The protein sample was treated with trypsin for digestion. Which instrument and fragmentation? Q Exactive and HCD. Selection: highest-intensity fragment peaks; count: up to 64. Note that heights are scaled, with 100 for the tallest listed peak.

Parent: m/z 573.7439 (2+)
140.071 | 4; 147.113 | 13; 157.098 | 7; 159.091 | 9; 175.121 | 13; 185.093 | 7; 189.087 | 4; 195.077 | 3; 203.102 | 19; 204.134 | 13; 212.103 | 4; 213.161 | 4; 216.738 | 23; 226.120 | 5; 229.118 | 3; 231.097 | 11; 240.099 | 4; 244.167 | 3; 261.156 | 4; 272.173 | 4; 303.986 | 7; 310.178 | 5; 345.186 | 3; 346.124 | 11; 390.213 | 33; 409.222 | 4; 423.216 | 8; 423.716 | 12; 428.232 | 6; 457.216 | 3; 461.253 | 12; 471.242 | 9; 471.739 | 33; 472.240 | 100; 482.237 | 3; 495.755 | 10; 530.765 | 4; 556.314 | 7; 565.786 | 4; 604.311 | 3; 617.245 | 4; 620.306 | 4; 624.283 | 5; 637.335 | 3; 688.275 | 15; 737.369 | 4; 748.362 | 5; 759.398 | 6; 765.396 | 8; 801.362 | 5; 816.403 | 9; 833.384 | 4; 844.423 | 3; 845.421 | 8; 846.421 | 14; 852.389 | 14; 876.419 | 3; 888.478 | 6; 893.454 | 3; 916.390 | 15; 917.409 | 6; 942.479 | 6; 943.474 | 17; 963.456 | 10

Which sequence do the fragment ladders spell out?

A precursor at m/z 573.7439 with charge 2+ means a neutral mass of 1145.473 Da.

Start at 19.018 (water plus a proton) and follow the y series from the C-terminus:
y1 147.113: +128.095 = K
y2 310.178: +163.065 = Y
y3 457.216: +147.038 = M(+15.99)
y4 617.245: +160.029 = C(+57.02)
y5 688.275: +71.030 = A
y6 801.362: +113.087 = L/I
y7 916.390: +115.028 = D
From the end of the y ladder to the whole peptide (MH+): 230.09 = a gap that could be E + T, or M + V

b ladder (N-terminus first), start = proton (1.007):
b2 231.097: +230.090 = a gap that could be E + T, or M + V
b3 346.124: +115.027 = D

That gives <gap 230.090>DLAC[Carbamidomethyl]M[Oxidation]YK; these steps do not settle the rest. L stands for leucine or isoleucine, which have the same mass.

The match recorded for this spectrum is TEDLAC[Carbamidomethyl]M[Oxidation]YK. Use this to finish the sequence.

Gap 230.090 -> TE (230.090)
Calculated mass 1145.473 Da; observed 1145.473 Da.

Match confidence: 0.99
Explained peaks: y1 (147.113), a2 (203.102), b2 (231.097), y2 (310.178), b3 (346.124), y3 (457.216), y4 (617.245), y5-CH4SO (624.283), y5 (688.275), y6-CH4SO (737.369), y6 (801.362), y7-CH4SO (852.389), y7 (916.390)